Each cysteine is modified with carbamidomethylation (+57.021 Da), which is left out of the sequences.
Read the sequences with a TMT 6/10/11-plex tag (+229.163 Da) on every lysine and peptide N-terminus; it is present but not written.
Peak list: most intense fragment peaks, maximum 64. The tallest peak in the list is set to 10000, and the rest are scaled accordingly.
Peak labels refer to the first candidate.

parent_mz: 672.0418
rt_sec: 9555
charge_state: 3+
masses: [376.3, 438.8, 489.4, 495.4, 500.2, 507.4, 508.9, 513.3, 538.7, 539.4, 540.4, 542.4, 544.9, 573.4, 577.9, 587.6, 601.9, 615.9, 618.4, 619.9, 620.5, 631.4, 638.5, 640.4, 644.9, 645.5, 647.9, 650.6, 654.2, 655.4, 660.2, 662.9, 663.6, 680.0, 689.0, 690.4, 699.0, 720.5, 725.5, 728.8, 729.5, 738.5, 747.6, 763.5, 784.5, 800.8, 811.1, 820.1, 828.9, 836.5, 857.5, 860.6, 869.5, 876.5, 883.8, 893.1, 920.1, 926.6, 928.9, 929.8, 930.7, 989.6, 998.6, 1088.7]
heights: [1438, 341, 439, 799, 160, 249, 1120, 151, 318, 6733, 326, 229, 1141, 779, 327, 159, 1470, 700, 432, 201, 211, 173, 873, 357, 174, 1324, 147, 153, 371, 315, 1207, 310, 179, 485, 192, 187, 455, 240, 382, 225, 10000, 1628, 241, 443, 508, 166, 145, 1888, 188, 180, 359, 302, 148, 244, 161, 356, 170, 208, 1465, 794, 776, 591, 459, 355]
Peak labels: 376.3 (y1 +K) | 539.4 (y2 +Y) | 638.5 (y3 +V) | 725.5 (y4 +S) | 926.6 (y7 +GGS) | 662.9 (y10++ +WIV) | 876.5 (b5) | 989.6 (b6 +I) | 1088.7 (b7 +V) | 544.9 (b7++) | 601.9 (b9++ +GG) | 645.5 (b10++ +S) | 738.5 (b12++ +SV) | 820.1 (b13++ +Y) | 620.5 (y3-H2O) | 729.5 (b12-H2O++) | 540.4 (y2 iso1)
Hits:
- VDM[Oxidation]VWIVGGSSVYK [99%]
Chemical formula: C87[13C]8H150N18[15N]2O25S; Calculated mass: 2013.1011 Da; Precursor error: +1.2 ppm; Share of listed intensity explained: 62%; Bond coverage: 9 of 13; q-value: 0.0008; Observed mass: 2013.104 Da; Residues the ladder does not order: V1-V4

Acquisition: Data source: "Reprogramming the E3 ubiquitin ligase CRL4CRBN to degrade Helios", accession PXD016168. The sample is from Homo sapiens. The sample: run type: fraction series; strain: Jurkat; material: cells; health: T-cell acute lymphoblastic leukemia cell line; time: 4 hours; tmt channels: vehicle (DMSO) x3, ALV1 1 µM, ALV2 1 µM; fraction: 10. The protein sample was treated with trypsin for digestion. Spectra from Orbitrap Fusion Lumos, fragmentation method CID. Fragment m/z values are accurate only to about 0.5.